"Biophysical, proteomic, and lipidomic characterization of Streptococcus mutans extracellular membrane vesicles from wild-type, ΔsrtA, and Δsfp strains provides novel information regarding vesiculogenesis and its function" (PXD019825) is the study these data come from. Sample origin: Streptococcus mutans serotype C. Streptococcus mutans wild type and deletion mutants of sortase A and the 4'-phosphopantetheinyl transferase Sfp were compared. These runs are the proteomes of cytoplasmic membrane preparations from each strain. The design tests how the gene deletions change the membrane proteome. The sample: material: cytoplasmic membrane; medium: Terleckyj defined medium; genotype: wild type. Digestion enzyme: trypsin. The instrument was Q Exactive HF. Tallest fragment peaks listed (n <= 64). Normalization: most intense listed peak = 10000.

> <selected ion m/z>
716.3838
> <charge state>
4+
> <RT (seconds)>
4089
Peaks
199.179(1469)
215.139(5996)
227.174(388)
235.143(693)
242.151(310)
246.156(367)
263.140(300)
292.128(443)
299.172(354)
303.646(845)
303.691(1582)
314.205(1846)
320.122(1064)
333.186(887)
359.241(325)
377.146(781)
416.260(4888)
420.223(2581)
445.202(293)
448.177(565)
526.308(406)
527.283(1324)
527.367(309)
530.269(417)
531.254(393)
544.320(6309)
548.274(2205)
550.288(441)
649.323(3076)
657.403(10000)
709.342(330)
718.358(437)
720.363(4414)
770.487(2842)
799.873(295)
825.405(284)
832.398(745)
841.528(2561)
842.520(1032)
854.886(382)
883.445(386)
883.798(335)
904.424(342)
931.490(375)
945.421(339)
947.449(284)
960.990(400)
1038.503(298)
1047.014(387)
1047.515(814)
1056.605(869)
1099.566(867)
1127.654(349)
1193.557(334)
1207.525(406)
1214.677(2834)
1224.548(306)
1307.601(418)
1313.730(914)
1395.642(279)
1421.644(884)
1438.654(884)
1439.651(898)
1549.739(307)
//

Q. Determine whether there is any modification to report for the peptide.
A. No.

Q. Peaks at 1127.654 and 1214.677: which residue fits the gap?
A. Gap 87.023: serine (S), residue mass 87.032.

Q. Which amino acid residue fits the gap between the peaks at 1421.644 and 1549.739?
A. Difference 128.095, in line with lysine (K) (residue mass 128.095).

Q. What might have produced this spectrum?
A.
- TLVYQSTRDENNKVSASQAILQGLAR (99%)

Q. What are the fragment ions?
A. y2 = 246.156, y3 = 359.241, y4 = 416.260, y5 = 544.320, y6 = 657.403, y7 = 770.487, y8 = 841.528, y10 = 1056.605, y11 = 1127.654, y12 = 1214.677, y13 = 1313.730, b2 = 215.139, b3 = 314.205, b10 = 1193.557, b11 = 1307.601, b12 = 1421.644, b13 = 1549.739, b14^3 = 550.288, b19^2 = 1047.014, b8-H2O = 931.490, b9-NH3 = 1047.515, b19-NH3^2 = 1038.503, internal-IL-CO = 199.179, internal-IL = 227.174, internal-VY-CO = 235.143, internal-LQ = 242.151, internal-VY = 263.140, internal-YQ = 292.128, internal-LQG = 299.172

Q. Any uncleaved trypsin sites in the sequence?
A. 2 found, after R8 and K13.

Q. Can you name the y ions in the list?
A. y2, y3, y4, y5, y6, y7, y8, y10, y11, y12 and y13.